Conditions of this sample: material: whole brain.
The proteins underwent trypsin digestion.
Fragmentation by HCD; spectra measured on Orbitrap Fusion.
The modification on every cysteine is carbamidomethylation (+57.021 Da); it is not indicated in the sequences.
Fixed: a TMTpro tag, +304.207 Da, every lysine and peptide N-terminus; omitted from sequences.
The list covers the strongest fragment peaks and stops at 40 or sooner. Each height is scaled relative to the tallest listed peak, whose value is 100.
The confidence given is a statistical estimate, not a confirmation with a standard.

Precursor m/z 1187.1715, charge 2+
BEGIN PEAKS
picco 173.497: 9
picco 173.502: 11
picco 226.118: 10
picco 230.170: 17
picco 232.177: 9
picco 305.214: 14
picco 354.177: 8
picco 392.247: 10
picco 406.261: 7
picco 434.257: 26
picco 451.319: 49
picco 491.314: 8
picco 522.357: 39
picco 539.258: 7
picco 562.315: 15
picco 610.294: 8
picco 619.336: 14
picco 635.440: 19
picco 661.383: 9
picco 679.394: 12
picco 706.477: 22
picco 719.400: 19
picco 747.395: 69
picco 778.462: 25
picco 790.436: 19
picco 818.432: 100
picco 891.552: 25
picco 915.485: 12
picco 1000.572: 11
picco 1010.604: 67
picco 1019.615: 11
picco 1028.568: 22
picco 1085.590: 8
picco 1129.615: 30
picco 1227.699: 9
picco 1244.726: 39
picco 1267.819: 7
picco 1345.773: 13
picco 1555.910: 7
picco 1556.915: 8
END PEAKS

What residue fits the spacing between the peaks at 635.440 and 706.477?
That is a gap of 71.037, so it matches alanine (A) (residue mass 71.037).

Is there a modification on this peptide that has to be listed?
No modification to report.

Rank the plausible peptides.
* EQGQAPITPQQGQALAK (firm, 99%)

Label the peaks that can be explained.
226.118 (int(PQ)); 305.214 (whole tag); 354.177 (int(PQQ)); 406.261 (a(1)); 434.257 (b(1)); 451.319 (y(1)); 522.357 (y(2)); 539.258 (int(PQQGQ)); 562.315 (b(2)); 610.294 (int(PQQGQA)); 619.336 (b(3)); 635.440 (y(3)); 706.477 (y(4)); 719.400 (a(4)); 747.395 (b(4)); 778.462 (y(12)²⁺); 790.436 (a(5)); 818.432 (b(5)); 891.552 (y(6)); 915.485 (b(6)); 1000.572 (a(7)); 1019.615 (y(7)); 1028.568 (b(7)); 1129.615 (b(8)); 1227.699 (y(9)-NH3); 1244.726 (y(9)); 1345.773 (y(10)); 1555.910 (y(12)); 1556.915 (y(12) 13C)

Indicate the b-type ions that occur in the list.
b1, b2, b3, b4, b5, b6, b7 and b8.

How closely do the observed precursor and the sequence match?
The mass error is -1.0 ppm, as the calculated m/z is 1187.1727.